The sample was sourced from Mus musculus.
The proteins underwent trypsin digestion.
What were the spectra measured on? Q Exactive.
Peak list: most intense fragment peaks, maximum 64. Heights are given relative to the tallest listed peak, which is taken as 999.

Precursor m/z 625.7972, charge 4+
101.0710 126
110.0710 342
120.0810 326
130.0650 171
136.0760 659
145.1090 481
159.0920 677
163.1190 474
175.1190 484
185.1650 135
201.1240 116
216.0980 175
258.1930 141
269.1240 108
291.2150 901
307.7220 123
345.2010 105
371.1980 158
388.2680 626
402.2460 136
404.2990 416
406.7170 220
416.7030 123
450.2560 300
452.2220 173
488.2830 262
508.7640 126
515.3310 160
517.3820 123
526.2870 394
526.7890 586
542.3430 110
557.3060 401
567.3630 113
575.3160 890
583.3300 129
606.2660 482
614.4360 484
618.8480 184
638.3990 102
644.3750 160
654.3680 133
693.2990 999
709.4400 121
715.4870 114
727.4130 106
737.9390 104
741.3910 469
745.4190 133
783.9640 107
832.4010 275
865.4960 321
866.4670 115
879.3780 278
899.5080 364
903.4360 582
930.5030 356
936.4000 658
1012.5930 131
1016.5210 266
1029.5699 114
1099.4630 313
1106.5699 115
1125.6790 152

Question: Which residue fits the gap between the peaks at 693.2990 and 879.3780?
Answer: It works out to 186.0790, which fits tryptophan (W) (residue mass 186.0793).

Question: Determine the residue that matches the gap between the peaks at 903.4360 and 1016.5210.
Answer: Subtraction gives 113.0850, which matches the residue mass of leucine or isoleucine (L/I) (113.0841).

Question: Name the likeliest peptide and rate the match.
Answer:
1. [+144.1021]-LTESPC[+57.0215]ALVASQYGWSGNMER | 99%

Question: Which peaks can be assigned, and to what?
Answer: 693.2990: y6 | 575.3160: b4 | 159.0920: imm(W) | 136.0760: imm(Y) | 936.4000: y8 | 903.4360: b7 | 175.1190: y1 | 606.2660: y5 | 145.1090: whole tag | 557.3060: b4-H2O | 1099.4630: y9 | 879.3780: y7 | 832.4010: b6 | 1016.5210: b8 | 488.2830: b3 | 216.0980: internal SQ | 258.1930: b1 | 101.0710: imm(Q)

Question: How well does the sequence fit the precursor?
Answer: The computed m/z is 625.7984; the error is therefore -1.9 ppm.

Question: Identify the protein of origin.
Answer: Endoplasmin (Hsp90b1, P08113), residues 640 to 660.

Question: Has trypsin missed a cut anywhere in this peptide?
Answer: Count: 0.

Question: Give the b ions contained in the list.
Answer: b1, b3, b4, b6, b7 and b8.